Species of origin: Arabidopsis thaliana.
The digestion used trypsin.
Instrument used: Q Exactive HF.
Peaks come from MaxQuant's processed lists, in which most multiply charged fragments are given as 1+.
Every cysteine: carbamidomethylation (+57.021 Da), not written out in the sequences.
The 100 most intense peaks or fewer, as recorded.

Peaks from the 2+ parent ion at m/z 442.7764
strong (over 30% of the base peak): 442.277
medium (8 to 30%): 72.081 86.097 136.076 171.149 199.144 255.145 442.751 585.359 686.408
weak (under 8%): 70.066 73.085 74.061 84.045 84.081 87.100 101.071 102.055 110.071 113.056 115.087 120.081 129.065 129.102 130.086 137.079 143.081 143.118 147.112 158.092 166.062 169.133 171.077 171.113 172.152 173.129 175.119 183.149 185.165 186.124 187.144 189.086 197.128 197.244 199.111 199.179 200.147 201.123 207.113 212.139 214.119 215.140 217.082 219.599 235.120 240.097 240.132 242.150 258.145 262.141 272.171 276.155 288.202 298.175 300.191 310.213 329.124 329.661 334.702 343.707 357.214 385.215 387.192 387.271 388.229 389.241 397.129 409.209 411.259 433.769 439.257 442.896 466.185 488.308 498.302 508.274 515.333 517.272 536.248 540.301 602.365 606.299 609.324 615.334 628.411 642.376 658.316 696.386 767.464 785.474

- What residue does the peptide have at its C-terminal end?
  K, lysine.

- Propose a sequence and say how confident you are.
  VVTPVIEK - 99%

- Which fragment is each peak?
  171.149	a_2+
72.081	imm(V)
199.144	b_2+
686.408	y_6+
86.097	imm(L/I)
585.359	y_5+
129.102	y_1-H2O+
70.066	imm(P)
389.241	y_3+
147.112	y_1+
201.123	VT internal
298.175	VTP internal
84.081	imm(K-NH3)
343.707	y_6++
197.128	PV internal
767.464	y_7-H2O+
84.045	imm(E-H2O)
411.259	TPVI internal
276.155	y_2+
74.061	imm(T)
173.129	VT-CO internal
433.769	parent-H2O++
130.086	y_1-NH3+
488.308	y_4+
172.152	a_2+ M+1
102.055	imm(E)
785.474	y_7+
300.191	b_3+
258.145	y_2-H2O+
169.133	PV-CO internal
439.257	PVIE internal
310.213	PVI internal
73.085	imm(V) M+1
334.702	y_6-H2O++
87.100	imm(L/I) M+1
200.147	b_2+ M+1

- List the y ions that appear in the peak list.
  y1, y2, y3, y4, y5, y6 and y7.